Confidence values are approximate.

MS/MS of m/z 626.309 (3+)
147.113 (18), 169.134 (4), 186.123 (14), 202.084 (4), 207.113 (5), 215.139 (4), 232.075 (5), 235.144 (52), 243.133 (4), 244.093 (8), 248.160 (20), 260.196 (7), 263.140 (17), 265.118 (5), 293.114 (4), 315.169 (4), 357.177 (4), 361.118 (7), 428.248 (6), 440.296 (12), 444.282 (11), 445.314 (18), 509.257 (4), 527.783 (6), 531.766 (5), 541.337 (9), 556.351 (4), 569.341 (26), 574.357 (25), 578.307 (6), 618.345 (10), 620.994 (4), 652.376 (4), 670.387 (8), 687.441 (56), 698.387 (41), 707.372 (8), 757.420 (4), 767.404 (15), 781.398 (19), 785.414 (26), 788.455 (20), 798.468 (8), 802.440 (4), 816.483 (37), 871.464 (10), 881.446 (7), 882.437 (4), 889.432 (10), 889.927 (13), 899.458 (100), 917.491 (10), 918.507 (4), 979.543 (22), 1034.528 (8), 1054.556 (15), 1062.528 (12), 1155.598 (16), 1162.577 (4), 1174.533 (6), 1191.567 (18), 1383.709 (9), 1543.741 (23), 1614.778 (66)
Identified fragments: 147.113 is y1 +K | 248.160 is y2 +T | 444.282 is y4 +PV | 618.345 is y6 +SS | 788.455 is y8 +GL | 917.491 is y9 +Q[Deamidated] | 1054.556 is y10 +H | 527.783 is y10^2+ | 1155.598 is y11 +T | 578.307 is y11^2+ | 1383.709 is y13 +EV | 1543.741 is y14 +C[Carbamidomethyl] | 1614.778 is y15 +A | 889.432 is y16^2+ +Y | 263.140 is b2 +VY | 235.144 is a2 | 361.118 is AC[Carbamidomethyl]E internal | 889.927 is y16^2+ 13C
Peptide call: VYAC[Carbamidomethyl]EVTHQ[Deamidated]GLSSPVTK 0.99
Modified residues: carbamidomethylation on C4 and deamidation on Q9 | Theoretical neutral mass: 1875.9037 Da | Matched intensity: 35% | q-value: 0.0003 | Precursor neutral mass: 1875.905 Da | Stretches of unproven order: E5-V6, G10-L11, P14-V15

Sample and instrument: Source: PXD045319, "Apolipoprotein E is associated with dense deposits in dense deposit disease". Organism of origin: Homo sapiens. Recorded for this sample: material: laser-microdissected glomeruli (FFPE kidney biopsy); clinical group: C3 glomerulonephritis. Proteins were cut into peptides with trypsin.